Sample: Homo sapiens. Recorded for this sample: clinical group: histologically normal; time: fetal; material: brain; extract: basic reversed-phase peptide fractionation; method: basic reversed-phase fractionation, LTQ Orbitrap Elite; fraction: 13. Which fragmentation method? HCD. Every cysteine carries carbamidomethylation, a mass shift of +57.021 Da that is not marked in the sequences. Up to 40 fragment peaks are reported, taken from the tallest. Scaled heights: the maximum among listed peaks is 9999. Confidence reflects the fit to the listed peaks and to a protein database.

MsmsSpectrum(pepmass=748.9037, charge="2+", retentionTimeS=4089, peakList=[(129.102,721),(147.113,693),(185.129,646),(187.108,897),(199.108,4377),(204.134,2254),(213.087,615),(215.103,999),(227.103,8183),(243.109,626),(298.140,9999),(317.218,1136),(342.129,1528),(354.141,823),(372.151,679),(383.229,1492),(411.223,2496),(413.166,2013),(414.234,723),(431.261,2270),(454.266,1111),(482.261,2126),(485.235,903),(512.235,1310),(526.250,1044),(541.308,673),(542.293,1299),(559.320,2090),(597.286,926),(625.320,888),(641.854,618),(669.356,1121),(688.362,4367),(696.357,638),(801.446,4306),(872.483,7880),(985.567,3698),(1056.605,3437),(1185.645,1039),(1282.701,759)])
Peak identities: [(147.113, "y1 +K"), (204.134, "y2 +G"), (317.218, "y3 +L"), (431.261, "y4 +N"), (559.320, "y5 +Q"), (688.362, "y6 +E"), (801.446, "y7 +I"), (872.483, "y8 +A"), (985.567, "y9 +L"), (1056.605, "y10 +A"), (1185.645, "y11 +E"), (1282.701, "y12 +P"), (641.854, "y12^2"), (215.103, "b2 +VD"), (512.235, "b5 +PEA"), (625.320, "b6 +L"), (696.357, "b7 +A"), (129.102, "y1-H2O"), (414.234, "y4-NH3"), (542.293, "y5-NH3"), (187.108, "a2"), (185.129, "internal AL"), (199.108, "internal PE-CO"), (213.087, "internal DP"), (227.103, "internal PE"), (243.109, "internal QN"), (298.140, "internal PEA"), (342.129, "internal DPE"), (354.141, "internal EQN-H2O"), (372.151, "internal EQN"), (411.223, "internal PEAL"), (413.166, "internal DPEA"), (482.261, "internal PEALA"), (485.235, "internal IEQN")]
Best hit: VDPEALAIEQNLGK, 0.99
Mods: none; Elemental formula: C65H109N17O23; Monoisotopic mass: 1495.7882 Da; Intensity explained: 92%; Organism: Homo sapiens; Observed mass: 1495.793 Da; Order not shown by the fragments: V1-D2